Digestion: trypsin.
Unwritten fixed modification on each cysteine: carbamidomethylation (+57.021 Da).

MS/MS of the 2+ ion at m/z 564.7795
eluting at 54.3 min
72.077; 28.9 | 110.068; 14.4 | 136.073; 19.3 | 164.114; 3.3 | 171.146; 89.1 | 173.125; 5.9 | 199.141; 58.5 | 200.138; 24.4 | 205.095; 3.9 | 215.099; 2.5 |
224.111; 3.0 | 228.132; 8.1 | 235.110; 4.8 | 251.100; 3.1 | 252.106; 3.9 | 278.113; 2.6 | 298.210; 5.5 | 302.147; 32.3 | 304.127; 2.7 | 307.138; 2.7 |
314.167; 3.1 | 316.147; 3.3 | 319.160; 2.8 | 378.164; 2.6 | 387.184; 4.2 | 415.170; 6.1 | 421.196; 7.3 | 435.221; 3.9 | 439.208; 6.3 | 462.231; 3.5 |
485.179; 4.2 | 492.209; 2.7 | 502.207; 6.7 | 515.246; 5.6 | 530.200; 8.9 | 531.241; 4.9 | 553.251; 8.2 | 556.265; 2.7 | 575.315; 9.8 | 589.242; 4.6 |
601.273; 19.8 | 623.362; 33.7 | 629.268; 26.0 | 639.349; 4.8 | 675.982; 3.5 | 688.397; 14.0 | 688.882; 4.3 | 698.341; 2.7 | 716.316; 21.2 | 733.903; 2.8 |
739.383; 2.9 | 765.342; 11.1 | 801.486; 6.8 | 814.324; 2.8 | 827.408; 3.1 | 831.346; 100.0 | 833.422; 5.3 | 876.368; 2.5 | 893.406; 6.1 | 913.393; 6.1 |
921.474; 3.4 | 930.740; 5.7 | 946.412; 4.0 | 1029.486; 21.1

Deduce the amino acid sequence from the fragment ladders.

Precursor record: m/z 564.7795 | charge 2+ | neutral mass 1127.544 Da.

y ladder as read from the C-terminus, with water plus a proton (19.018) as the base:
y1 205.095: +186.077 = W
y2 302.147: +97.052 = P
y3 439.208: +137.061 = H
y4 553.251: +114.043 = N
y5 716.316: +163.065 = Y
y6 831.346: +115.030 = D
y8 1029.486: +198.140 = a mass that would fit V + V
What remains between the final y ion and the whole peptide (MH+)? 99.07 = V

b ions in order from the N-terminus, measured from a proton (1.007):
b2 199.141: +198.134 = a mass that would fit V + V
b3 298.210: +99.069 = V
b ion 827.408: +529.198 = a stretch that the mass alone does not identify
Last b ion to whole peptide (MH+, less water): 283.13 = a gap (could be P + W, in either order)

b 199.141 plus y 1029.486 differs from the neutral mass plus two protons by 99.07 = V

Record: peptide VVVDYNHPW, matched; mass 1127.540 Da, calculated.

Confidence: 0.99
Identified fragments: 205.095 (y1+), 302.147 (y2+), 439.208 (y3+), 553.251 (y4+), 716.316 (y5+), 831.346 (y6+), 1029.486 (y8+), 515.246 (y8++), 199.141 (b2+), 298.210 (b3+), 827.408 (b7+), 421.196 (y3-H2O+), 814.324 (y6-NH3+), 913.393 (y7-NH3+), 171.146 (a2+), 556.265 (parent-NH3++), 278.113 (internal-YN), 378.164 (internal-VDY), 415.170 (internal-YNH), 492.209 (internal-VDYN), 530.200 (internal-DYNH), 136.073 (imm Y)